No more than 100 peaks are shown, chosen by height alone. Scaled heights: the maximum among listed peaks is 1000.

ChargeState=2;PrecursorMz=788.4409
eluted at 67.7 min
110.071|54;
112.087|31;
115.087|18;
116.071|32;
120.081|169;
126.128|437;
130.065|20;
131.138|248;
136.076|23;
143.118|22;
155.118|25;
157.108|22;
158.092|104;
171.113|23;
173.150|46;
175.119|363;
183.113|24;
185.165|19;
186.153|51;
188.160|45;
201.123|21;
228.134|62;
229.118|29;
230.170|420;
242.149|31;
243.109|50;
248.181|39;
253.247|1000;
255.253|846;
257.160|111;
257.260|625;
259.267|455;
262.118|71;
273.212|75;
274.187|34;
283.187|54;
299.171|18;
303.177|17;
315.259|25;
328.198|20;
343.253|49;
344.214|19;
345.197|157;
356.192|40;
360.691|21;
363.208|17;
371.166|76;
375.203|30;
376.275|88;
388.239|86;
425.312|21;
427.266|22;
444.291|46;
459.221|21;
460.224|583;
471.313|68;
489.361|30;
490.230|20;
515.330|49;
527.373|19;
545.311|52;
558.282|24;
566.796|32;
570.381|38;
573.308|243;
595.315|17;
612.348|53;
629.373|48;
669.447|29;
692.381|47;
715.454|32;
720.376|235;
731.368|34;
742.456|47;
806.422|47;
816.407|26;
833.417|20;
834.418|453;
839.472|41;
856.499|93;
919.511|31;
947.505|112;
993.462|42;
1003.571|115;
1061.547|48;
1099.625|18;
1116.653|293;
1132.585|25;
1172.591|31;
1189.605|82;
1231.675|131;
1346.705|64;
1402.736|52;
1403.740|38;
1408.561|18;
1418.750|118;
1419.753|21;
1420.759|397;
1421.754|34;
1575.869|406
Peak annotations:
| m/z | ion |
|---|---|
| 460.22 | b2 |
| 834.42 | b5 |
| 126.13 | tag reporter |
| 230.17 | cleaved tag |
| 1575.87 | parent |
| 175.12 | y1 |
| 1116.65 | y10 |
| 131.14 | tag reporter |
| 573.31 | b3 |
| 720.38 | b4 |
| 120.08 | immonium F |
| 345.20 | b1 |
| 1231.68 | y11 |
| 1003.57 | y9 |
| 947.51 | b6 |
| 257.16 | y2-NH3 |
| 158.09 | y1-NH3 |
| 856.50 | y8 |
| 1189.61 | b9 |
| 612.35 | y6-NH3 |
| 545.31 | a3 |
| 243.11 | internal NAG |
| 515.33 | y5 |
| 629.37 | y6 |
| 1061.55 | b7 |
| 806.42 | a5 |
| 692.38 | a4 |
| 742.46 | y7 |
| 444.29 | y4 |
| 839.47 | y8-NH3 |
| 356.19 | internal INAG |
| 274.19 | y2 |
| 112.09 | immonium R-NH3 |
| 242.15 | internal AGI |
| 919.51 | a6 |
| 375.20 | internal LFN |
| 816.41 | b5-H2O |
| 1132.59 | b8 |
| 427.27 | y4-NH3 |
| 157.11 | y1-H2O |
| 490.23 | internal DLFN |
| 1099.63 | y10-NH3 |
| 299.17 | internal INA |
Peptide candidates: {"[TMT6plex]-DDLFNINAGIVR": "99%"}
Modified residues: a TMT 6/10/11-plex tag on the N-terminus
Elemental formula: C67[13C]4H115N18[15N]O21
Monoisotopic mass: 1574.8619 Da
Mass error: +3.4 ppm
Explained intensity: 52%
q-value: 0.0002
Observed mass: 1574.867 Da

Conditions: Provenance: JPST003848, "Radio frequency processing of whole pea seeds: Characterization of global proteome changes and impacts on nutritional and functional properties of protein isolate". Biological source: Lathyrus oleraceus subsp. oleraceus. Sample conditions: material: seed protein isolate. Protease: trypsin. Which instrument? Q Exactive.